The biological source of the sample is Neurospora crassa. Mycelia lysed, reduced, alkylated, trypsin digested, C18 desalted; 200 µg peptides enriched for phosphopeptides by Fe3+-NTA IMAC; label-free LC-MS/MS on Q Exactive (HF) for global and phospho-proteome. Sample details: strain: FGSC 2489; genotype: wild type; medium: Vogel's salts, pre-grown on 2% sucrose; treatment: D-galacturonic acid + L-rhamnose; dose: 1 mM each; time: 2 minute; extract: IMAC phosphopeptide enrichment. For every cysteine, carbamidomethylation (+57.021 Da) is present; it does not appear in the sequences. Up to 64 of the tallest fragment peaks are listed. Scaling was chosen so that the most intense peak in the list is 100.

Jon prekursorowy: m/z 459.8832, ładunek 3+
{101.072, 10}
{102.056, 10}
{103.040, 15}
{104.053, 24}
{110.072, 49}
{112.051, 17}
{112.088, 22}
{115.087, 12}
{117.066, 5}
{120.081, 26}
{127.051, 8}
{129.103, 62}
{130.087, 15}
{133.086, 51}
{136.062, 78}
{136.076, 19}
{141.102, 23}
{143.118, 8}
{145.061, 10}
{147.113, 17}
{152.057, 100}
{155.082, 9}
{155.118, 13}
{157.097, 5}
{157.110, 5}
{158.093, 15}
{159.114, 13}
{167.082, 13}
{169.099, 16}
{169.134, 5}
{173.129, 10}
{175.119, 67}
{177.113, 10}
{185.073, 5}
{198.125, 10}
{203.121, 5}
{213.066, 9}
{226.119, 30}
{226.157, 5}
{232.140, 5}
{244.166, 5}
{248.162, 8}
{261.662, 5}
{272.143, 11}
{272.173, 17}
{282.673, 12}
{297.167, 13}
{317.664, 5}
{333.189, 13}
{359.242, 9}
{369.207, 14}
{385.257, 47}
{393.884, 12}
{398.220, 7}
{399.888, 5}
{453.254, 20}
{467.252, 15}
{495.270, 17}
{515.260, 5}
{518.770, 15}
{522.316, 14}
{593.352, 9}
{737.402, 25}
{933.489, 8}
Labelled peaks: 175.119 y1; 385.257 y3; 522.316 y4; 261.662 y4(2+); 593.352 y5; 737.402 y7; 369.207 y7(2+); 145.061 b2; 157.110 y1-H2O; 158.093 y1-NH3; 453.254 y9-H3PO4(2+); 518.770 y10-H3PO4(2+); 127.051 b2-H2O; 226.119 b3-H2O; 117.066 a2; 104.053 M immonium; 110.072 H immonium; 112.088 R-NH3 immonium
Proposed sequence: GSVMS(ph)VGSAHPLR (secure, 98%)
Mods: phosphorylation on S5
Calculated monoisotopic mass: 1376.6272 Da
Precursor error: +0.4 ppm
Backbone bonds with an ion: 6 of 12
Measured neutral mass: 1376.628 Da
Order not shown by the fragments: G1-S2, V3-V6, G7-S8, P11-L12